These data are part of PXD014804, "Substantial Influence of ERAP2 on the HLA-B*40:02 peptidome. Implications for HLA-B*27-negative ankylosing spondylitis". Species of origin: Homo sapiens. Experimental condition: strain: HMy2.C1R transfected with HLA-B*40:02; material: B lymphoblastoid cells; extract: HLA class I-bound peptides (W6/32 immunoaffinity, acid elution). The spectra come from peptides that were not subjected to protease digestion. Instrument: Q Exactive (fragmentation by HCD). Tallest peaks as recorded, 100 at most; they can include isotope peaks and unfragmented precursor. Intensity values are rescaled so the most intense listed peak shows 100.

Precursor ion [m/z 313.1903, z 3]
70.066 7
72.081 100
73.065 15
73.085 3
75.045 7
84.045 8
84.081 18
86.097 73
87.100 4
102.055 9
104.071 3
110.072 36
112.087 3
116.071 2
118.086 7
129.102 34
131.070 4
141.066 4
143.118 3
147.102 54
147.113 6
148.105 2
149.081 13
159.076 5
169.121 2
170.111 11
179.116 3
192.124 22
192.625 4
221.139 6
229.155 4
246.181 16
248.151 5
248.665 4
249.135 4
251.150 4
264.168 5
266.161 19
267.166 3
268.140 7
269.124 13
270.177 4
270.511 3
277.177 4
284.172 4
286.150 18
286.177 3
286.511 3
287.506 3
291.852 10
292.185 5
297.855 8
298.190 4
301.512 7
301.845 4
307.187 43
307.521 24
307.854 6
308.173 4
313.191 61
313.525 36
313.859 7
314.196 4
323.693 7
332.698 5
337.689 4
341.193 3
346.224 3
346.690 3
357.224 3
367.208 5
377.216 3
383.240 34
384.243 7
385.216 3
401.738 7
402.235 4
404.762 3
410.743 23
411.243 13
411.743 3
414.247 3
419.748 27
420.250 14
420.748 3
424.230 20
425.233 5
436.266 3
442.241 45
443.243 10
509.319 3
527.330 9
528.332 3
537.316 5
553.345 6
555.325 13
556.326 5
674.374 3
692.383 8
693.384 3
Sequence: ERVGLHKV
Probability correct: 99%
Molecular formula: C41H72N14O11 | Explained intensity: 72% | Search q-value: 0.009 | Protein match: DNA topoisomerase 2-alpha (TOP2A, P11388) | Position in protein: 981-988 | Protein's organism: Homo sapiens | Neutral mass: 936.549 Da | Order not fixed by the main ion series: none
Assignments: Imm-V (72.081), Imm-V+i (73.085), Imm-E-H2O (84.045), Imm-K-NH3 (84.081), Imm-L/I (86.097), Imm-L/I+i (87.100), a1 (102.055), Imm-H (110.072), Imm-R-NH3 (112.087), y1 (118.086), y3(2+) (192.124), y3(2+)+i (192.625), y2-NH3 (229.155), y2 (246.181), y4(2+) (248.665), int(LH) (251.150), int(HK) (266.161), int(HK)+i (267.166), b2-H2O (268.140), b2-NH3 (269.124), y7(3+) (270.177), y7(3+)+i (270.511), y5(2+) (277.177), b2 (286.150), precursor-H2O(3+) (307.187), precursor-H2O(3+)+i (307.521), precursor-H2O(3+)+2i (307.854), int(GLH) (308.173), precursor(3+) (313.191), precursor(3+)+i (313.525), precursor(3+)+2i (313.859), precursor(3+)+3i (314.196), b6-H2O(2+) (337.689), a3 (357.224), b3-H2O (367.208), y3 (383.240), y3+i (384.243), b3 (385.216), b7-H2O(2+) (401.738), y7(2+) (404.762), b7(2+) (410.743), b7(2+)+i (411.243), b7(2+)+2i (411.743), a4 (414.247), b4-H2O (424.230), b4-H2O+i (425.233), int(GLHK) (436.266), b4 (442.241), b4+i (443.243), a5 (527.330), a5+i (528.332), b5-H2O (537.316), y5 (553.345), b5 (555.325), b5+i (556.326), b6-H2O (674.374), b6 (692.383), b6+i (693.384)